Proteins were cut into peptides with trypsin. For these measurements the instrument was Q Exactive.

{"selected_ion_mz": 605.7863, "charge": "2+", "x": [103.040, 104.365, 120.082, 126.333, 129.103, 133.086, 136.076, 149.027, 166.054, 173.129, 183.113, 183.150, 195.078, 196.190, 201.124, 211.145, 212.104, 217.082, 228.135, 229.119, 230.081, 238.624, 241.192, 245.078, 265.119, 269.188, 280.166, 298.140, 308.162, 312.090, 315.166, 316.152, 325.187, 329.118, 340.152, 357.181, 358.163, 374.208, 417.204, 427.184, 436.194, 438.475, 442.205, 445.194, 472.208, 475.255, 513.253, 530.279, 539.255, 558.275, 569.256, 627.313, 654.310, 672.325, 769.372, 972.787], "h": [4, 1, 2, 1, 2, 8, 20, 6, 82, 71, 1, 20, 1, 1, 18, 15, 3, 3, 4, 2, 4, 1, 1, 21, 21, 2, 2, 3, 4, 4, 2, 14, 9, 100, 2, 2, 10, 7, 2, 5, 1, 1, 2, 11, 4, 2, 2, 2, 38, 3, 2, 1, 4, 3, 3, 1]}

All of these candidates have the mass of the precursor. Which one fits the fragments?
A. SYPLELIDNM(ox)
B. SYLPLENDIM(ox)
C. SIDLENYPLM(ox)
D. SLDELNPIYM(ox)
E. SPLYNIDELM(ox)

D - SLDELNPIYM(ox). Matched b and y ion counts: 1 for A, 1 for B, 6 for C, 10 for D and 1 for E.

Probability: 0.99
Fragment annotation: 329.118: y2, 166.054: y1, 173.129: a2, 539.255: y4, 265.119: y2-CH4SO, 245.078: internal-DE, 183.150: internal-PI-CO, 136.076: imm Y, 201.124: b2, 211.145: internal-PI, 316.152: b3, 445.194: b4, 358.163: internal-LDE, 325.187: internal-LNP, 374.208: internal-PIY, 427.184: b4-H2O, 654.310: b6-H2O, 228.135: internal-LN, 472.208: internal-DELN, 298.140: b3-H2O, 672.325: b6, 217.082: internal-DE-CO, 558.275: b5, 769.372: b7, 212.104: internal-NP, 229.119: internal-LD, 357.181: internal-ELN, 475.255: y4-CH4SO, 340.152: internal-LDE-H2O, 442.205: y3, 183.113: b2-H2O